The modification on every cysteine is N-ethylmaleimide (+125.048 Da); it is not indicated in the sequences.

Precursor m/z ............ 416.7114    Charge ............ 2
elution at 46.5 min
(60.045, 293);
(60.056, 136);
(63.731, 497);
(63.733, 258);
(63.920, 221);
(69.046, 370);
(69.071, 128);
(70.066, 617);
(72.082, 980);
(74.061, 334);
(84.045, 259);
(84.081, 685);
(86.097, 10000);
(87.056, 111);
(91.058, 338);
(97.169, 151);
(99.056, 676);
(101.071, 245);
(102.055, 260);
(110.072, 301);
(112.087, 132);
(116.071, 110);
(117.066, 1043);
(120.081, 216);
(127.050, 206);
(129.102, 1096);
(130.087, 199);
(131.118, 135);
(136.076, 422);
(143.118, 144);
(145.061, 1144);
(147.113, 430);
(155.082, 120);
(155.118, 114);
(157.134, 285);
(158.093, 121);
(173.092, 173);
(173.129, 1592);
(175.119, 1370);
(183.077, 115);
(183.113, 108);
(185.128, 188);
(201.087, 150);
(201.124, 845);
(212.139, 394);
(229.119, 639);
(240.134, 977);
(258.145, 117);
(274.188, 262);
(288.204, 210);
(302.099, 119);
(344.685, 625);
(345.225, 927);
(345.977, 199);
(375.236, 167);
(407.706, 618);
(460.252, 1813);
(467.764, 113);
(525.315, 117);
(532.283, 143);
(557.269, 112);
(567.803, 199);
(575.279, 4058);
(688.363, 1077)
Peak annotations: y1 at 175.119, y2 at 274.188, y3 at 345.225, y4 at 460.252, y5 at 575.279, y6 at 688.363, y6++ at 344.685, b2 at 145.061, b3 at 258.145, y1-NH3 at 158.093, y5-H2O at 557.269, b2-H2O at 127.050, b3-H2O at 240.134, a2 at 117.066, precursor-H2O++ at 407.706, internal SL-CO at 173.129, internal SL-H2O at 183.113, internal SL at 201.124, internal LD at 229.119, internal DDA at 302.099, imm. S at 60.045, imm. V at 72.082, imm. L/I at 86.097, imm. R-NH3 at 112.087
Potential peptides:
#1 GSLDDAVR, probability 99%
PTMs: none
Bond coverage: 6 of 7
Source protein: Structural maintenance of chromosomes protein (SMC1, Q9VCD8)
Organism: Drosophila melanogaster
Observed mass: 831.408 Da
Residues the ladder does not order: G1-S2

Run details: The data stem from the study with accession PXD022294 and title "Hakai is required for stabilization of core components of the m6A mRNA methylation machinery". Derived from Drosophila melanogaster. Sample details: strain: S2R+; material: cells; genotype: control knockdown (lacZ dsRNA). Digestion: trypsin. Instrument and fragmentation method: Q Exactive Plus, HCD.